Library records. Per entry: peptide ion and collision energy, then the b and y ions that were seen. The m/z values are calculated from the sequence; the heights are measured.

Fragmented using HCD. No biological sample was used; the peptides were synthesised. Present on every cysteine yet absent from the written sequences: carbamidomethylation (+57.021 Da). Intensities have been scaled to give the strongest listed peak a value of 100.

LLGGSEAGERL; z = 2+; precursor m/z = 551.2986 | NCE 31
227.175 13 b2
284.197 2 b3
288.203 2 y2
474.267 6 y4
485.751 1 b10²⁺
494.757 2 y10²⁺
545.304 10 y5
674.347 5 y6
761.379 5 y7
818.400 10 y8
875.422 100 y9
988.506 12 y10

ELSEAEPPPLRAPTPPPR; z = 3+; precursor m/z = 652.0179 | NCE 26
243.134 3 b2
530.246 2 b5
551.330 1 y10²⁺
599.856 6 y11²⁺
648.383 100 y12²⁺
659.288 2 b6
712.904 16 y13²⁺
748.423 18 y14²⁺
812.944 7 y15²⁺
856.460 23 y16²⁺

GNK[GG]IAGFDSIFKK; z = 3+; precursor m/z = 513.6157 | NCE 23
147.113 17 y1
172.072 17 b2
311.700 30 y5²⁺
369.213 12 y6²⁺
401.714 7 b7²⁺
414.210 38 b3
422.276 22 y3
442.747 13 y7²⁺
471.258 55 y8²⁺
506.777 85 y9²⁺
527.294 33 b4
535.360 10 y4
563.319 100 y10²⁺
598.331 13 b5
622.392 32 y5
655.352 22 b6
684.388 93 y11²⁺
737.419 38 y6
741.409 12 y12²⁺
917.448 10 b8
941.509 25 y8
1012.546 13 y9